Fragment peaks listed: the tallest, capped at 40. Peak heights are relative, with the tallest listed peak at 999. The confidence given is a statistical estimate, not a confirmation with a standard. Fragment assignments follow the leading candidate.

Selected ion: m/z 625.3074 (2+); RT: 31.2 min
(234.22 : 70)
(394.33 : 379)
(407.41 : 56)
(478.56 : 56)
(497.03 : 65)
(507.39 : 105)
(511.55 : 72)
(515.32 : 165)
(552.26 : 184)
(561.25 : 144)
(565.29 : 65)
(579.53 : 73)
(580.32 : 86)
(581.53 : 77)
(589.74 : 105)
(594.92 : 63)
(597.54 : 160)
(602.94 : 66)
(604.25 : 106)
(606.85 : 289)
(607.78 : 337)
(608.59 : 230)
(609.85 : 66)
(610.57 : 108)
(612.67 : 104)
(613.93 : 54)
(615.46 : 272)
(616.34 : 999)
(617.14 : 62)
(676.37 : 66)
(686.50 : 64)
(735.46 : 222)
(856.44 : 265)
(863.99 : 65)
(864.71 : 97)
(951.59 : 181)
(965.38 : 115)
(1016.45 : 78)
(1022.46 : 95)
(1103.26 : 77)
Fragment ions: 234.22 = y2 +SK, 394.33 = y3 +C(cam), 507.39 = y4 +I, 735.46 = y6 +LD, 864.71 = y7 +E, 951.59 = y8 +S, 1022.46 = y9 +A, 561.25 = y10++ +V, 515.32 = b6, 856.44 = b9 +LDI, 1016.45 = b10 +C(cam), 604.25 = y5-H2O, 610.57 = b7-H2O, 616.34 = parent-H2O++
Best candidate: GAVASELDIC(cam)SK (0.65); GAVASEIDIC(cam)SK (0.30)
Leucine and isoleucine cannot be told apart here.
Measured neutral mass: 1248.600 Da

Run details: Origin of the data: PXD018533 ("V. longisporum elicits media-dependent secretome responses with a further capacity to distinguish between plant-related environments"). Sample species: Verticillium longisporum. The study compares the secreted proteins (exoproteome) of the vascular plant pathogen Verticillium longisporum grown in different media, including non-plant media, pectin-rich simulated xylem medium and xylem sap extracted from Brassica napus. Pre-grown mycelium was shifted into each medium for four days, and supernatant proteins were analysed by gel-based label-free LC-MS/MS. Peptides were generated by digestion with trypsin. Instrument: LTQ Orbitrap Velos; fragmentation: CID. Expect fragment mass errors of up to 0.5 m/z.